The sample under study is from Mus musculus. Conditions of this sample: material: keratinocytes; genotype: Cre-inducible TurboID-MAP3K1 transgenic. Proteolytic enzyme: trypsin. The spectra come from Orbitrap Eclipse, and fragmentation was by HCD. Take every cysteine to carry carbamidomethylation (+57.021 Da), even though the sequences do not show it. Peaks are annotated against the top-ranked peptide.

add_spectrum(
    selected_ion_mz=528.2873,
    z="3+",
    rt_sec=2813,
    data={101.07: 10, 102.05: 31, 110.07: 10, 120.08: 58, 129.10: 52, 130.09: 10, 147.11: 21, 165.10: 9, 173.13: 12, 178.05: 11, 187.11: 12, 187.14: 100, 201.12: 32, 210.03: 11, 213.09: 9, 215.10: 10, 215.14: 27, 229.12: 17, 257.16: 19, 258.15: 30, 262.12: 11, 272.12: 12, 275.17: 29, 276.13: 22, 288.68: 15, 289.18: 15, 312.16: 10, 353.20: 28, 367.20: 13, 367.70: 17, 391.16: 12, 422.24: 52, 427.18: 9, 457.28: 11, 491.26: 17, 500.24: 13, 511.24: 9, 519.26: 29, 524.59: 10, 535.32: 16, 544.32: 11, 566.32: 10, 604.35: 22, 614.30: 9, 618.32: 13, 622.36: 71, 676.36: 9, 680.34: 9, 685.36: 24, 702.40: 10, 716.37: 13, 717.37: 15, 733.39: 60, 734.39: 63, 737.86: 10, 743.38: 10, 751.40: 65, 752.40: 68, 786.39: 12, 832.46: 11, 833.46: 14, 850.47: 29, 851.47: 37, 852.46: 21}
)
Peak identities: y1 +K 147.11, y2 +Q 275.17, y3 +F 422.24, y4 +L 535.32, y5 +S 622.36, y6 +E 751.40, y7 +V 850.47, b2 +TL 215.14, b4 +KN 457.28, b5 +F 604.35, b6 +E 733.39, b6 2+ 367.20, b7 +V 832.46, y1-H2O 129.10, y1-NH3 130.09, y2-H2O 257.16, y2-NH3 258.15, y11-NH3 2+ 676.36, a2 187.14, SL-CO internal 173.13, SL internal 201.12, EV internal 229.12, NF internal 262.12, FQ internal 276.13, NFE internal 391.16, KNFE internal 519.26, Q immonium 101.07, E immonium 102.05, F immonium 120.08
Peptide: TLKNFEVESLFQK
Reliability: 0.99
Modifications: none
Error: -0.1 ppm
Explained intensity: 60%
Backbone bonds with an ion: 10 of 12
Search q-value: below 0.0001
Source protein: Mitogen-activated protein kinase kinase kinase 1 (Map3k1, P53349)
Position in protein: 374-386
Precursor neutral mass: 1581.840 Da
Order not shown by the fragments: T1-L2, K3-N4